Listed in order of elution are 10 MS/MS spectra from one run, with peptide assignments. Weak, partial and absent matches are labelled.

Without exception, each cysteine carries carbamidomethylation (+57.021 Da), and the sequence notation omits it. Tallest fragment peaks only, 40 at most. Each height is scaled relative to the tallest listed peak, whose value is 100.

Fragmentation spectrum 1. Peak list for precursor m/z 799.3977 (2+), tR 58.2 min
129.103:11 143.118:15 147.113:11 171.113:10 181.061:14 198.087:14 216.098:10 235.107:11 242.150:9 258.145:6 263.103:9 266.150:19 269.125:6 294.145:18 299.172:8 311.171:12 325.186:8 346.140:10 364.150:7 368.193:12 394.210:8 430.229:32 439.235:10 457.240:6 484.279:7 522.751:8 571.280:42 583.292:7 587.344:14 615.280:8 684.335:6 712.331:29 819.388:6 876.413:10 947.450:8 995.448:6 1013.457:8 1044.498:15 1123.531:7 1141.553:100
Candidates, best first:
- GLQSAPPAGPYEPGEK, 99%
Mods: none | Matched intensity: 68% | Backbone bonds with an ion: 9 of 15 | Taxon: Mus musculus
Labelled peaks:
* 129.10 = y1-H2O
* 143.12 = a2
* 147.11 = y1
* 171.11 = b2
* 198.09 = int(QS-H2O)
* 216.10 = int(QS)
* 242.15 = int(LQ)
* 258.15 = y2-H2O
* 266.15 = int(APP)
* 299.17 = b3
* 368.19 = b4-H2O
* 430.23 = y4
* 439.24 = b5-H2O
* 457.24 = b5
* 522.75 = y10 2+
* 571.28 = y11 2+
* 615.28 = int(PAGPYE)
* 819.39 = y7
* 876.41 = y8
* 947.45 = y9
* 1044.50 = y10
* 1123.53 = y11-H2O
* 1141.55 = y11

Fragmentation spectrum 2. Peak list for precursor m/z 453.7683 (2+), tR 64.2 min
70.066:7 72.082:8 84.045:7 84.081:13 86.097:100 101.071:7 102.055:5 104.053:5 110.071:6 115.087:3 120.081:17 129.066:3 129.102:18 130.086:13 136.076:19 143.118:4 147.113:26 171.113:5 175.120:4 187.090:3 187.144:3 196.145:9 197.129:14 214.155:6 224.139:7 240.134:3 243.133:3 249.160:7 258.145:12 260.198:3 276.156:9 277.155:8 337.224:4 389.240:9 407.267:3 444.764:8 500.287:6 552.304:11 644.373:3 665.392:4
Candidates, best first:
- QLLYLEK, 99%
Mods: none | Matched intensity: 75% | Backbone bonds with an ion: 5 of 6
Labelled peaks:
* 84.05 = imm(E-H2O)
* 84.08 = imm(K-NH3)
* 86.10 = imm(L/I)
* 101.07 = a1
* 102.06 = imm(E)
* 129.10 = y1-H2O
* 130.09 = y1-NH3
* 136.08 = imm(Y)
* 147.11 = y1
* 214.16 = a2
* 224.14 = b2-H2O
* 243.13 = int(LE)
* 249.16 = int(LY-CO)
* 258.15 = y2-H2O
* 276.16 = y2
* 277.16 = int(LY)
* 337.22 = b3-H2O
* 389.24 = y3
* 444.76 = p-H2O 2+
* 500.29 = b4-H2O
* 552.30 = y4
* 665.39 = y5

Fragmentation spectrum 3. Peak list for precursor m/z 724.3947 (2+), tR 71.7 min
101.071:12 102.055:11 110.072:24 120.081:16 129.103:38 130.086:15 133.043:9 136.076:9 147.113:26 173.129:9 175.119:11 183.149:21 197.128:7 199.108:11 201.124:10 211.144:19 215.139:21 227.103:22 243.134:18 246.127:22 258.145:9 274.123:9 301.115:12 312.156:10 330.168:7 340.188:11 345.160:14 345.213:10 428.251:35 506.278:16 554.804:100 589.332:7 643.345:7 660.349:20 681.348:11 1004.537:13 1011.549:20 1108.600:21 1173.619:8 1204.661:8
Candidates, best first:
- LPEPPASLTNPPSK, 90%
Mods: none | Matched intensity: 62% | Backbone bonds with an ion: 6 of 13 | Taxon: Mus musculus
Labelled peaks:
* 102.06 = imm(E)
* 129.10 = y1-H2O
* 130.09 = y1-NH3
* 147.11 = y1
* 173.13 = int(SL-CO)
* 183.15 = a2
* 197.13 = int(LT-H2O)
* 199.11 = int(PE-CO)
* 201.12 = int(SL)
* 211.14 = b2
* 215.14 = int(LT)
* 227.10 = int(PE)
* 340.19 = b3
* 428.25 = y4
* 506.28 = y10 2+
* 554.80 = y11 2+
* 643.35 = y6
* 1011.55 = y10
* 1108.60 = y11

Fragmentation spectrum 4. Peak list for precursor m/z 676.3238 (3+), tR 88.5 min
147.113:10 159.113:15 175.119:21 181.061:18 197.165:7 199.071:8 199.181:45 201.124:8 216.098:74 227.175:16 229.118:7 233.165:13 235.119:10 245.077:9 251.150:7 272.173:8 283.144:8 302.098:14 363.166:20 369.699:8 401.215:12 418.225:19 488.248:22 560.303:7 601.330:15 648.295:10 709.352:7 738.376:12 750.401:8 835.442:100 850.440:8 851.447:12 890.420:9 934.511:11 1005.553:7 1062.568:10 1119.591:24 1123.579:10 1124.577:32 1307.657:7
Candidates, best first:
- SQFLDEGMGGAVPHLSPER, 90%
Mods: none | Matched intensity: 63% | Backbone bonds with an ion: 13 of 18 | Taxon: Mus musculus
Labelled peaks:
* 175.12 = y1
* 199.07 = b2-NH3
* 201.12 = int(LS)
* 216.10 = b2
* 229.12 = int(LD)
* 235.12 = int(PH)
* 245.08 = int(DE)
* 251.15 = int(HL)
* 302.10 = int(DEG)
* 363.17 = b3
* 369.70 = y6 2+
* 401.22 = y3
* 418.23 = y7 2+
* 488.25 = y4
* 560.30 = y11 2+
* 601.33 = y5
* 835.44 = y7
* 934.51 = y8
* 1005.55 = y9
* 1062.57 = y10
* 1119.59 = y11
* 1307.66 = y13

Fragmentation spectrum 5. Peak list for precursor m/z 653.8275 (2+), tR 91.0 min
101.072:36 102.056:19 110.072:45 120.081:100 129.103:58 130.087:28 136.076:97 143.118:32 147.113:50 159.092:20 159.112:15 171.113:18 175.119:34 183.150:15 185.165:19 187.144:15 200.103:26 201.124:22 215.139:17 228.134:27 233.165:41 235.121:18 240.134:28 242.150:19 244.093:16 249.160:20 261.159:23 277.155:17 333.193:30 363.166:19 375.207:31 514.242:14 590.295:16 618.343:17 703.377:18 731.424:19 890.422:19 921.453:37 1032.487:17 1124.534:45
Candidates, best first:
- KEKEEASTEQK, 60%
- KCISVQEEWK, 10%
- anything else, 30%
The evidence is split between these peptides.
Labelled peaks (top candidate):
* 101.07 = imm(Q)
* 102.06 = imm(E)
* 129.10 = y1-H2O
* 130.09 = y1-NH3
* 147.11 = y1
* 240.13 = b2-H2O
* 1032.49 = b9

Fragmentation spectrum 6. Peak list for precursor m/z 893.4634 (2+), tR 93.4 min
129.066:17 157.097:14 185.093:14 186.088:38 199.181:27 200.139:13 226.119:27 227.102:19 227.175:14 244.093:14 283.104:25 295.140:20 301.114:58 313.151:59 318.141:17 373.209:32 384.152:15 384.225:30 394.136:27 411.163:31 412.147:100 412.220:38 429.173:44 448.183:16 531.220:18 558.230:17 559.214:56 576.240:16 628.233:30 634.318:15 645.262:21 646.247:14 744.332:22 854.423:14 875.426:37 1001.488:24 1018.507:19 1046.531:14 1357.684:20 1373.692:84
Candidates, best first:
- LLSDPELSATESPLADK, 60%
- SPQVPAAQQMLNFPEK selected as M+1, 10%
- anything else, 30%
The evidence is split between these peptides.
Labelled peaks (top candidate):
* 199.18 = a2
* 227.18 = b2
* 1001.49 = y10-NH3
* 1018.51 = y10
* 1357.68 = y13

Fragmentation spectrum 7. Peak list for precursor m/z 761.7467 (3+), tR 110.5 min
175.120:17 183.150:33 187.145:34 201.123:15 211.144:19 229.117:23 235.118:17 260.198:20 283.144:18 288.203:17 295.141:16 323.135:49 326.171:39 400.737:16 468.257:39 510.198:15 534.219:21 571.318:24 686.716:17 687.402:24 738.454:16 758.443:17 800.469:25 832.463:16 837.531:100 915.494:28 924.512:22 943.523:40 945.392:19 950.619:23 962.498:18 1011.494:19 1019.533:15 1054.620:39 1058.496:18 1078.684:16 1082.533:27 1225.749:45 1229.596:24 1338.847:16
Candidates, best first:
- (-17.03)-QNPLDEQHIFQLPVRPAAVK, 90%
Mods: cyclisation to pyroglutamate on the N-terminus | Matched intensity: 45% | Backbone bonds with an ion: 9 of 19 | Taxon: Mus musculus
Labelled peaks:
* 295.14 = a3
* 323.14 = b3
* 326.17 = int(PLD)
* 510.20 = int(DEQH)
* 534.22 = b5-NH3
* 738.45 = y13 2+
* 837.53 = y8
* 915.49 = y16-H2O 2+
* 924.51 = y16 2+
* 945.39 = b8
* 950.62 = y9
* 1019.53 = b18 2+
* 1058.50 = b9
* 1078.68 = y10
* 1225.75 = y11
* 1338.85 = y12

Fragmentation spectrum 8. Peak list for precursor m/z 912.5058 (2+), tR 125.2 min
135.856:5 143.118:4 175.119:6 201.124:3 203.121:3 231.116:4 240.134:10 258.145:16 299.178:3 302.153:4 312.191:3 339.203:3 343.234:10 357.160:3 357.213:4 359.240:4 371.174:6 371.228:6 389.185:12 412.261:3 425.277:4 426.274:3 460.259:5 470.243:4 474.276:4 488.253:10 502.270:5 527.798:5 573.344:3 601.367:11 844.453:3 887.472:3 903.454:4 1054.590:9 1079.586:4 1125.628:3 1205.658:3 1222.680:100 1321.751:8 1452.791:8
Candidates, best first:
- LSGIMVPAPIQDLEALR selected as M+1, 90%
Mods: none | Matched intensity: 77% | Backbone bonds with an ion: 11 of 16
Labelled peaks:
* 175.12 = y1
* 201.12 = b2
* 203.12 = int(MV-CO)
* 231.12 = int(MV)
* 240.13 = b3-H2O
* 258.15 = b3
* 302.15 = int(GIM)
* 339.20 = int(PIQ)
* 343.23 = a4
* 359.24 = y3
* 371.23 = b4
* 389.19 = int(SGIM)
* 474.28 = a5
* 502.27 = b5
* 527.80 = y9 2+
* 601.37 = y5
* 844.45 = y7
* 1054.59 = y9
* 1125.63 = y10
* 1205.66 = y11-NH3
* 1222.68 = y11
* 1321.75 = y12
* 1452.79 = y13

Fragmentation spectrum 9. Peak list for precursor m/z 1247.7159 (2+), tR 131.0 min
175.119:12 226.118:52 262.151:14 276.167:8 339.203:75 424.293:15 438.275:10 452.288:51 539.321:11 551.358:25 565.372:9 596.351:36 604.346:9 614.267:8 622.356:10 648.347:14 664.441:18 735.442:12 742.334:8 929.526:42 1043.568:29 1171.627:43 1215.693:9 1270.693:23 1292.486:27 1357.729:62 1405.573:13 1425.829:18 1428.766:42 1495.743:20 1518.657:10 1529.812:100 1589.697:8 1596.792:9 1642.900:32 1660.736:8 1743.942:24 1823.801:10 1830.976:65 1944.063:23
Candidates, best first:
- VLPQLISTITASVQNPALCLVTR, 90%
Mods: only the fixed ones | Matched intensity: 75% | Backbone bonds with an ion: 15 of 22 | Taxon: Mus musculus
Labelled peaks:
* 175.12 = y1
* 226.12 = int(PQ)
* 276.17 = y2
* 339.20 = int(LPQ)
* 438.28 = b4
* 452.29 = int(LPQL)
* 539.32 = int(PQLIS)
* 551.36 = b5
* 648.35 = y5
* 664.44 = b6
* 929.53 = y8
* 1043.57 = y9
* 1171.63 = y10
* 1270.69 = y11
* 1357.73 = y12
* 1428.77 = y13
* 1529.81 = y14
* 1642.90 = y15
* 1743.94 = y16
* 1830.98 = y17
* 1944.06 = y18

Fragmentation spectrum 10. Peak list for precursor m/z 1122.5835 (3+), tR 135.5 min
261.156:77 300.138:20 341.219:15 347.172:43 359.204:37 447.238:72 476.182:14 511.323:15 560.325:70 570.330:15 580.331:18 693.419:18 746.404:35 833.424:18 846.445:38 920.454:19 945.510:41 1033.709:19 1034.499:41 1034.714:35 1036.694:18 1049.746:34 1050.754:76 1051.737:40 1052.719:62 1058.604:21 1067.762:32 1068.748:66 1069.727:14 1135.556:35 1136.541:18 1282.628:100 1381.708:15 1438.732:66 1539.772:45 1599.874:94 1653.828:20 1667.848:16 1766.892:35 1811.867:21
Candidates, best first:
- VIINAATLTGAMDVALGSGATGVFTNSSWLWNK, 90%
Mods: none | Matched intensity: 44% | Backbone bonds with an ion: 15 of 32 | Taxon: Mus musculus
Labelled peaks:
* 261.16 = y2
* 341.22 = int(IIN)
* 447.24 = y3
* 511.32 = b5
* 560.33 = y4
* 746.40 = y5
* 833.42 = y6
* 920.45 = y7
* 1034.50 = y8
* 1135.56 = y9
* 1282.63 = y10
* 1381.71 = y11
* 1438.73 = y12
* 1539.77 = y13
* 1667.85 = y15
* 1811.87 = y17

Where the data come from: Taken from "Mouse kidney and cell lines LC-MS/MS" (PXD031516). The sample was sourced from Mus musculus. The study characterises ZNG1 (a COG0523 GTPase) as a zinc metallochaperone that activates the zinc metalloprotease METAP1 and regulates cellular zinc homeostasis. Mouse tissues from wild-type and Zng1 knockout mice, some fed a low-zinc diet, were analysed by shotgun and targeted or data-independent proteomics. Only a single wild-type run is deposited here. Sample conditions: genotype: wild type. Proteolysis: trypsin. Ion dissociation was performed by HCD.